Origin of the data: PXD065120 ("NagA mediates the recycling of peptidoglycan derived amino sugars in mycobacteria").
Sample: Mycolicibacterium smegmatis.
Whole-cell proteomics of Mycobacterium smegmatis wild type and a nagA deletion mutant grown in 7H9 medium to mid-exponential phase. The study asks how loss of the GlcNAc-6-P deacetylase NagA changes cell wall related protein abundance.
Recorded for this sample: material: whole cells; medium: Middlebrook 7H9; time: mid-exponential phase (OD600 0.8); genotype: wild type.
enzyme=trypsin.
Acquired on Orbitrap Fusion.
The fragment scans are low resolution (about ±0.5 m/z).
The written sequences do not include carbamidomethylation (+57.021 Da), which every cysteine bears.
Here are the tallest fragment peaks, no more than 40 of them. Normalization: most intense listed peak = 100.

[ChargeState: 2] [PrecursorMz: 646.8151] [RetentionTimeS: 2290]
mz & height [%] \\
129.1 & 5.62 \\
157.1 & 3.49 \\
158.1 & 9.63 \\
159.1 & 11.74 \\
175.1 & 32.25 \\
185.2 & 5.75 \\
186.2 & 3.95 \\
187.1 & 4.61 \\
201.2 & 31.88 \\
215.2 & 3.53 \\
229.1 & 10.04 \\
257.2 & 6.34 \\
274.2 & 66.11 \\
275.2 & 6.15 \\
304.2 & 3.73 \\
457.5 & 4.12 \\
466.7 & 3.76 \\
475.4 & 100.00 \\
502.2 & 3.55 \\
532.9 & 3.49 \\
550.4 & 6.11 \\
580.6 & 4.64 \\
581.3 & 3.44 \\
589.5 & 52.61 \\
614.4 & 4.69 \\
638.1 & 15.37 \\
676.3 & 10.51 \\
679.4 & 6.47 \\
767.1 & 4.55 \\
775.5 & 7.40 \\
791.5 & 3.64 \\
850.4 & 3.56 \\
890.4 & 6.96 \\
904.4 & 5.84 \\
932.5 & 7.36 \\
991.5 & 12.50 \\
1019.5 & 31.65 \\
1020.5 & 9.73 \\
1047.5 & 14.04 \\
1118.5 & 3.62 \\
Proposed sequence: DLDGGREFEVR
How sure: near certain
Modifications: none
Formula: C54H85N17O20
Precursor error: -0.0 ppm
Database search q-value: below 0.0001
Precursor neutral mass: 1291.616 Da
Interpreted peaks: 157.1 is y1-H2O, 158.1 is y1-NH3, 175.1 is y1, 201.2 is a2, 229.1 is b2, 257.2 is y2-NH3, 274.2 is y2, 475.4 is y8++, 532.9 is y9++, 550.4 is y4, 589.5 is y10++, 614.4 is b6, 638.1 is p-H2O++, 679.4 is y5, 890.4 is b8, 932.5 is y8-NH3, 991.5 is a9, 1019.5 is b9, 1020.5 is b9 M+1, 1047.5 is y9-NH3, 1118.5 is b10